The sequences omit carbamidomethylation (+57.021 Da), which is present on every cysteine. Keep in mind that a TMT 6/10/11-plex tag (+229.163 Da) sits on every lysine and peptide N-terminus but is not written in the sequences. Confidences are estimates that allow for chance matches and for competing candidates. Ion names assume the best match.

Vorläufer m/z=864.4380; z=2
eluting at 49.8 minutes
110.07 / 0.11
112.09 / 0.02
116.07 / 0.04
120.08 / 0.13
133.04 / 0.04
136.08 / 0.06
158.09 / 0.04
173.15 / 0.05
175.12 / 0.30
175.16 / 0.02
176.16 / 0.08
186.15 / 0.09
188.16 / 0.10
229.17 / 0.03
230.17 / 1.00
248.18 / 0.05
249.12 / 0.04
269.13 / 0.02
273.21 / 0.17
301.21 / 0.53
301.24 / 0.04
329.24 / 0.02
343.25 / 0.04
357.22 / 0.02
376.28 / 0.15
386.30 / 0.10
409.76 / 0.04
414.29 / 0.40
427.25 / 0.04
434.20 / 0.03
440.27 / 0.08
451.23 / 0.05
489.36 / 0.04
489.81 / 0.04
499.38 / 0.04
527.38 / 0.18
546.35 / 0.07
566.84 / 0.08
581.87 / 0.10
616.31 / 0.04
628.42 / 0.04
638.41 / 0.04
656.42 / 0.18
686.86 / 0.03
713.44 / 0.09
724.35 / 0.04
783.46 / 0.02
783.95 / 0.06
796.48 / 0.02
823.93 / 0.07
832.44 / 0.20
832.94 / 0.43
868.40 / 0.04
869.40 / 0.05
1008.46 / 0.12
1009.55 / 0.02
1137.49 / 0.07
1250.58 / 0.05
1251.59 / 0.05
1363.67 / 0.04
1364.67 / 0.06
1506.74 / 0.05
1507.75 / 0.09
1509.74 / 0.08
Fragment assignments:
175.12 y1+
451.23 y3+
724.35 y5+
868.40 y7+
301.21 b1+
414.29 b2+
527.38 b3+
656.42 b4+
713.44 b5+
158.09 y1-NH3+
434.20 y3-NH3+
1008.46 y9-CH4SO+
1137.49 y10-CH4SO+
1250.58 y11-CH4SO+
1363.67 y12-CH4SO+
638.41 b4-H2O+
796.48 b6-CH4SO+
273.21 a1+
386.30 a2+
499.38 a3+
628.42 a4+
832.44 p-CH4SO++
112.09 immonium R-NH3
120.08 immonium F
133.04 immonium C(cam)
230.17 whole tag
1251.59 y11-CH4SO+ isotope
1364.67 y12-CH4SO+ isotope
Peptide candidates:
  ALLEGM[+15.9949]GSCLFER [99%]
PTMs: oxidation on M6 | Elemental formula: C71[13C]4H123N18[15N]O23S2 | Monoisotopic mass: 1726.8585 Da | Explained intensity: 63% | Species: Mus musculus | Neutral mass: 1726.861 Da

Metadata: The specimen is from Mus musculus. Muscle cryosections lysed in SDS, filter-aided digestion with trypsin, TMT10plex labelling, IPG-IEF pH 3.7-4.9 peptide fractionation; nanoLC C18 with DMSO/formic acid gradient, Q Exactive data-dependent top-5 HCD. Sample details: strain: C57BL/6 background; material: tibialis anterior muscle; health: mixed: healthy and Duchenne muscular dystrophy models; time: 16 weeks of age; multiplexed genotypes: wild type, mdx, mdx52 (3 mice each); fraction: IEF fraction 54. Proteins were cut into peptides with trypsin. The spectra come from Q Exactive, and fragmentation was by HCD.